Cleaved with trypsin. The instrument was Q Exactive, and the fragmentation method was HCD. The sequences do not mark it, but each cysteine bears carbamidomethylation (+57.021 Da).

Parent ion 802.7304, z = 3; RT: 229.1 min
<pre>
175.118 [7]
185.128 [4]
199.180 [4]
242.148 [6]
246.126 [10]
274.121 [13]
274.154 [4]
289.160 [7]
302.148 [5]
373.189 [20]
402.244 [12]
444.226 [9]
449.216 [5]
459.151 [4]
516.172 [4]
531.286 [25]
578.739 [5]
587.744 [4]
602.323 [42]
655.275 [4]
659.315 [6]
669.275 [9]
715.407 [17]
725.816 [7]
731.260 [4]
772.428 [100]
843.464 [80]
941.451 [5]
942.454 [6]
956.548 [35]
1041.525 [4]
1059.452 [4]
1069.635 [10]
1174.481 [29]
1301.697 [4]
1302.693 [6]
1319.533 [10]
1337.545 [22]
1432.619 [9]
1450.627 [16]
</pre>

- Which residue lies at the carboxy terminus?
  Residue: arginine (R).

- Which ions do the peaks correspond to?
  175.118 y(1), 185.128 internal-IA, 242.148 internal-IAG, 246.126 a(2), 274.121 b(2), 289.160 y(2), 373.189 b(3), 402.244 y(3), 444.226 b(4), 459.151 internal-PMDD, 531.286 y(4), 602.323 y(5), 659.315 b(7), 715.407 y(6), 772.428 y(7), 843.464 y(8), 956.548 y(9), 1059.452 b(11), 1069.635 y(10), 1174.481 b(12), 1319.533 b(13)-18, 1337.545 b(13), 1432.619 b(14)-18, 1450.627 b(14)

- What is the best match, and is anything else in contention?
  CLVAGGTGPMDDYLIAGLAEINR
Probability: 99%

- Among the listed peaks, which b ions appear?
  b2, b3, b4, b7, b11, b12, b13 and b14.

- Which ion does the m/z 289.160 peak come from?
  The ion y(2) accounts for m/z 289.160: the last 2 residues (NR), charge 1+.